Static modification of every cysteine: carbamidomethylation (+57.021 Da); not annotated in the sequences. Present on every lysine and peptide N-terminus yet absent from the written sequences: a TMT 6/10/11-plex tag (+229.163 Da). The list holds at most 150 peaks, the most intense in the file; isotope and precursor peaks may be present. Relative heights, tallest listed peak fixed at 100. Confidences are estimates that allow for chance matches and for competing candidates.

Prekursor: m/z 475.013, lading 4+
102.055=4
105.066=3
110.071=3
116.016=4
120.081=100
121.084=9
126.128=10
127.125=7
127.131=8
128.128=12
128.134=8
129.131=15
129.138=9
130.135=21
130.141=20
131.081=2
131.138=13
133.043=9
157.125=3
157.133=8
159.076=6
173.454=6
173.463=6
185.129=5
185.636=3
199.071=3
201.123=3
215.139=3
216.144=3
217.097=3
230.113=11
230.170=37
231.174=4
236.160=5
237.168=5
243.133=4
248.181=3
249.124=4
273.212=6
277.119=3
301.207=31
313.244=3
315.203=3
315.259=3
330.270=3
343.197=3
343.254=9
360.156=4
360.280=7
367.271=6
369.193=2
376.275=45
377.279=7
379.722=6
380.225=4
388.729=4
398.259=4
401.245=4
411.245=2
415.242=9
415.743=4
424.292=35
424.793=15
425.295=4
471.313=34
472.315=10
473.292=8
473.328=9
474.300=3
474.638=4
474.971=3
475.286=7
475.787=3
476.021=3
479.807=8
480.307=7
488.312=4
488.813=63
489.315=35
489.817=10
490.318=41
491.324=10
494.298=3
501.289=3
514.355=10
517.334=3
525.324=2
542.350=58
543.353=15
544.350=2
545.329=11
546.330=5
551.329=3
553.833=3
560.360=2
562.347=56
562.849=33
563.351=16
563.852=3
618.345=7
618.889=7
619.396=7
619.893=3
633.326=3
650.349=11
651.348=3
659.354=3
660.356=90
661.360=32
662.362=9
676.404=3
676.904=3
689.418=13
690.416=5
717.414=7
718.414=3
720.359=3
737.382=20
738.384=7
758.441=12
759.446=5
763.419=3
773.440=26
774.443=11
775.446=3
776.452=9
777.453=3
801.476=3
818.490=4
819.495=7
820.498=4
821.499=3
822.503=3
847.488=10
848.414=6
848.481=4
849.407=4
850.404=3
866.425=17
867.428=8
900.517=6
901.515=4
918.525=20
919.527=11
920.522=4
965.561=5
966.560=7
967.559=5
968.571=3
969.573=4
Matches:
1. LQAFSAAIESCNK (high, 99%)
Share of listed intensity explained: 51%; Bonds covered: 12 of 12; Species: Homo sapiens
Assigned peaks: y1 (376.275), y2 (490.318), y3 (650.349), y4 (737.382), y4^2 (369.193), y5 (866.425), b1 (343.254), b2 (471.313), b3 (542.350), b4 (689.418), b5 (776.452), b6 (847.488), b7 (918.525), y2-17 (473.292), y3-17 (633.326), y4-17 (720.359), y5-18 (848.414), b3-17 (525.324), b5-18 (758.441), b7-18 (900.517), a1 (315.259), a3 (514.355), a6 (819.495), int. SA-28 (131.081), int. AI-28 (157.133), int. SA (159.076), int. AI (185.129), int. IE-28 (215.139), int. SAA (230.113), int. IE (243.133), int. SAAI (343.197), imm. E (102.055), imm. F (120.081), imm. C(cam) (133.043), tag ion (230.170), tag reporter (126.128), tag reporter (127.125), tag reporter (127.131), tag reporter (128.128), tag reporter (128.134), tag reporter (129.131), tag reporter (129.138), tag reporter (130.135), tag reporter (130.141), tag reporter (131.138), imm. F+i (121.084), tag ion+i (231.174), y1+i (377.279), b2+i (472.315), y2-17+i (474.300), y2+i (491.324), b3+i (543.353), y3+i (651.348), b4+i (690.416), y4+i (738.384), b5-18+i (759.446), b5+i (777.453), a6+i (820.498), a6+2i (821.499), a6+3i (822.503), y5+i (867.428), b7-18+i (901.515), b7+i (919.527), b7+2i (920.522)

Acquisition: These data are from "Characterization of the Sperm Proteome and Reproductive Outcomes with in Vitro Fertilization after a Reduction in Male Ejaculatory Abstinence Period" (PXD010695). Species sampled: Homo sapiens. Sample conditions: material: sperm from semen; clinical group: normal. Digestion was done with trypsin. Mass spectrometer: Orbitrap Fusion. Fragmentation method: HCD.